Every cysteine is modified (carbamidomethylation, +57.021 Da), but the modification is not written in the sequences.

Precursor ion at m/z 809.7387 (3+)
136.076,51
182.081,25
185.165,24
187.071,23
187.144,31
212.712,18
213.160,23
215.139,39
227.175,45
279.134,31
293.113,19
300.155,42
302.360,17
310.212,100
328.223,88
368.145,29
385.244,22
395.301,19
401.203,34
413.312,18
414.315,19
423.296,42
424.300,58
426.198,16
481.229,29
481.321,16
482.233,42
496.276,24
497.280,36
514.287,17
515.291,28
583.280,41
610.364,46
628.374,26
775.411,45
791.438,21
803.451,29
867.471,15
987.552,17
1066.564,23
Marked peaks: 1066.564 y9, 775.411 y13^2, 867.471 y15^2, 136.076 imm(Y)
Top hit: EAYNSELAPCLIHQEGDVIIR [low, 60%]

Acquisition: Origin (species): Legionella pneumophila. The study asks how transmembrane-domain effectors of Legionella pneumophila are secreted by the type IVb (Dot/Icm) secretion system. Bacterial crude membranes were separated on a sucrose density gradient into 12 fractions, and fractions were analysed by in-gel digestion and LC-MS/MS to profile effector localisation. Some inner membrane samples were urea-extracted before analysis. The proteins underwent trypsin digestion. Data were collected with HCD fragmentation on Q Exactive.